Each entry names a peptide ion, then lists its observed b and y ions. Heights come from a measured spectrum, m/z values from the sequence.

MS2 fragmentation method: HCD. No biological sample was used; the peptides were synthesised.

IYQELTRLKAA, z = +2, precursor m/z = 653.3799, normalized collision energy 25
```
(161.092; 0.15) y2;
(277.155; 0.40) b2;
(289.187; 0.18) y3;
(402.271; 0.08) y4;
(405.213; 0.27) b3;
(452.748; 0.09) b7++;
(515.306; 0.61) y9++;
(534.256; 0.21) b4;
(558.372; 0.13) y5;
(573.338; 0.50) b9++;
(596.838; 0.55) y10++;
(608.856; 1.00) b10++;
(647.340; 0.09) b5;
(659.420; 0.33) y6;
(772.504; 0.26) y7;
(901.547; 0.48) y8;
(904.489; 0.20) b7;
(1017.573; 0.34) b8;
(1029.605; 0.42) y9;
(1145.668; 0.06) b9;
(1192.668; 0.04) y10
```

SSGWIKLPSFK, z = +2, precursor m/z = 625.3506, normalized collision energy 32
```
(147.113; 0.32) y1;
(175.071; 0.12) b2;
(232.093; 0.06) b3;
(294.181; 0.22) y2;
(381.213; 0.11) y3;
(416.768; 0.06) y7++;
(418.172; 0.42) b4;
(478.266; 1.00) y4;
(509.808; 0.15) y8++;
(531.256; 0.18) b5;
(538.319; 0.45) y9++;
(581.835; 0.23) y10++;
(591.350; 0.45) y5;
(659.351; 0.04) b6;
(719.445; 0.72) y6;
(772.435; 0.29) b7;
(832.529; 0.66) y7;
(869.488; 0.03) b8;
(956.520; 0.09) b9;
(1018.608; 0.06) y8;
(1075.630; 0.14) y9;
(1103.588; 0.05) b10
```

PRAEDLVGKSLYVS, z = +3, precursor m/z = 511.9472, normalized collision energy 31
```
(106.050; 0.77) y1;
(205.118; 0.23) y2;
(254.161; 0.06) b2;
(285.138; 0.18) b5++;
(341.680; 0.08) b6++;
(391.214; 0.01) b7++;
(454.241; 0.08) b4;
(483.772; 0.12) b9++;
(527.288; 0.18) b10++;
(569.268; 0.59) b5;
(583.830; 0.52) b11++;
(665.362; 1.00) b12++;
(682.352; 0.89) b6;
(714.896; 0.17) b13++;
(753.414; 0.35) y7;
(781.420; 0.69) b7;
(838.442; 0.21) b8;
(852.483; 0.06) y8;
(966.537; 0.13) b9
```

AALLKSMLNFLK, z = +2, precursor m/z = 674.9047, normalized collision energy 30
```
(143.081; 0.12) b2;
(147.113; 0.31) y1;
(256.166; 0.67) b3;
(260.197; 0.25) y2;
(369.250; 0.14) b4;
(407.265; 0.25) y3;
(490.784; 0.18) y8++;
(547.326; 0.59) y9++;
(603.868; 0.63) y10++;
(639.386; 0.07) y11++;
(852.465; 0.07) y7;
(942.544; 0.09) b9;
(980.560; 1.00) y8;
(1089.613; 0.10) b10;
(1093.644; 0.58) y9;
(1202.697; 0.07) b11;
(1206.728; 0.12) y10
```

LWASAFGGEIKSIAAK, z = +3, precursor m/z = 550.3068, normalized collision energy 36
```
(147.113; 0.37) y1;
(218.150; 0.29) y2;
(289.187; 0.26) y3;
(300.171; 0.62) b2;
(309.203; 0.02) y6++;
(365.745; 0.03) y7++;
(402.271; 0.08) y4;
(458.777; 0.13) y9++;
(487.287; 0.48) y10++;
(489.303; 0.36) y5;
(560.822; 0.68) y11++;
(596.340; 0.24) y12++;
(617.398; 0.34) y6;
(639.856; 0.33) y13++;
(675.375; 0.37) y14++;
(730.482; 0.28) y7;
(859.525; 0.12) y8;
(916.546; 0.32) y9;
(973.568; 1.00) y10;
(1120.636; 0.32) y11;
(1191.673; 0.09) y12;
(1278.705; 0.04) y13
```

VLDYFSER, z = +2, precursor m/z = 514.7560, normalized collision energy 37
```
(175.119; 0.23) y1;
(213.160; 0.13) b2;
(304.162; 0.02) y2;
(328.187; 0.08) b3;
(391.194; 0.11) y3;
(538.262; 0.23) y4;
(701.325; 0.57) y5;
(816.352; 1.00) y6;
(929.436; 0.26) y7
```

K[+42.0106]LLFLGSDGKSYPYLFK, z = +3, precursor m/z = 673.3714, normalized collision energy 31
```
(147.113; 0.25) y1;
(284.197; 0.68) b2;
(294.181; 0.48) y2;
(397.281; 0.39) b3;
(407.265; 0.06) y3;
(544.349; 0.06) b4;
(667.381; 0.37) y5;
(681.340; 0.57) y12++;
(737.882; 0.50) y13++;
(811.417; 0.67) y14++;
(830.445; 0.12) y6;
(867.959; 1.00) y15++;
(917.477; 0.37) y7;
(924.501; 0.26) y16++;
(1102.593; 0.20) y9;
(1217.620; 0.05) y10;
(1361.674; 0.27) y12;
(1474.758; 0.05) y13
```

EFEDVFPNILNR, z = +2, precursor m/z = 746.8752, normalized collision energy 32
```
(175.119; 0.05) y1;
(277.118; 0.13) b2;
(289.162; 0.05) y2;
(363.716; 0.04) y6++;
(402.246; 0.09) y3;
(406.161; 0.03) b3;
(437.251; 0.03) y7++;
(515.330; 0.03) y4;
(521.188; 0.09) b4;
(620.256; 0.04) b5;
(629.373; 0.05) y5;
(726.426; 1.00) y6;
(873.494; 0.72) y7;
(972.562; 0.15) y8;
(1087.589; 0.18) y9;
(1216.632; 0.14) y10
```

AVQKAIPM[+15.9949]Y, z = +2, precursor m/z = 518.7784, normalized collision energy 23
```
(171.113; 0.18) b2;
(182.081; 0.11) y1;
(299.171; 0.09) b3;
(329.117; 0.07) y2;
(354.724; 0.11) b7++;
(426.169; 1.00) y3;
(427.266; 0.03) b4;
(428.241; 0.13) b8++;
(433.726; 0.08) y7++;
(483.260; 0.03) y8++;
(498.303; 0.16) b5;
(539.253; 0.03) y4;
(611.388; 0.84) b6;
(708.440; 0.04) b7;
(738.385; 0.11) y6;
(855.476; 0.16) b8;
(866.444; 0.32) y7
```